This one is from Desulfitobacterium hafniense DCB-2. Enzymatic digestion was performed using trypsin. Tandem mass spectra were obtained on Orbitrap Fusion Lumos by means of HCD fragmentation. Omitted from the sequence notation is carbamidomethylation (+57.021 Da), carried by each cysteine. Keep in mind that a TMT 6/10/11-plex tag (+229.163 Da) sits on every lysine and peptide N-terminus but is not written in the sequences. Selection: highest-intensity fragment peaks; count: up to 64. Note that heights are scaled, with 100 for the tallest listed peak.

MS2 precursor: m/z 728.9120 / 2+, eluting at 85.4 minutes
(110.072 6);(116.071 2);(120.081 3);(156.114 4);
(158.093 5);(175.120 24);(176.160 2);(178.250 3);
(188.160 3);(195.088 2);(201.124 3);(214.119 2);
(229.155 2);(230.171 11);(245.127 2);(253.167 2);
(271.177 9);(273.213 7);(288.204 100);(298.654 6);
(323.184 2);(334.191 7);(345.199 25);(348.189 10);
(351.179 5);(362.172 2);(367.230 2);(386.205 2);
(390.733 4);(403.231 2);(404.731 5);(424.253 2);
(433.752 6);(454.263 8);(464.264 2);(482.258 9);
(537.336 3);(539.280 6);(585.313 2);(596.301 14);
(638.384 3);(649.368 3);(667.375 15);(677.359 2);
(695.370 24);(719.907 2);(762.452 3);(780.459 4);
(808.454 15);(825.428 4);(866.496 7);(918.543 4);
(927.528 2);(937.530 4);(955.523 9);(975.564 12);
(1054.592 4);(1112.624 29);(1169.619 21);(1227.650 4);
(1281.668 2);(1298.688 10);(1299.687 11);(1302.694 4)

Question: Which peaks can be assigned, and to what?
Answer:
- 175.120: y1+
- 288.204: y2+
- 403.231: y3+
- 649.368: y5+
- 762.452: y6+
- 918.543: y8+
- 975.564: y9+
- 1112.624: y10+
- 345.199: b1+
- 482.258: b2+
- 539.280: b3+
- 596.301: b4+
- 695.370: b5+
- 348.189: b5++
- 808.454: b6+
- 404.731: b6++
- 955.523: b7+
- 1054.592: b8+
- 1169.619: b9+
- 585.313: b9++
- 158.093: y1-NH3+
- 271.177: y2-NH3+
- 386.205: y3-NH3+
- 677.359: b5-H2O+
- 454.263: a2+
- 667.375: a5+
- 780.459: a6+
- 927.528: a7+
- 719.907: parent-H2O++
- 195.088: int. HG
- 214.119: int. GGV
- 351.179: int. HGGV
- 362.172: int. FVD
- 110.072: immonium H
- 120.081: immonium F
- 230.171: cleaved tag

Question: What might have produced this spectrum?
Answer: DHGGVIFVDLR
Match confidence: almost certain, 99%

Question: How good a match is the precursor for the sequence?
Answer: Referenced to the computed m/z of 728.9091, the error is +3.9 ppm.

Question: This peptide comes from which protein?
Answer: Aspartate--tRNA(Asp/Asn) ligase (aspS, B8FQR6), residues 33 to 43.

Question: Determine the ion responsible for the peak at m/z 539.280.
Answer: m/z 539.280: b3+, the first 3 residues (DHG), charge 1+.

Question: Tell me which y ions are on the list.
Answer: y1, y2, y3, y5, y6, y8, y9 and y10.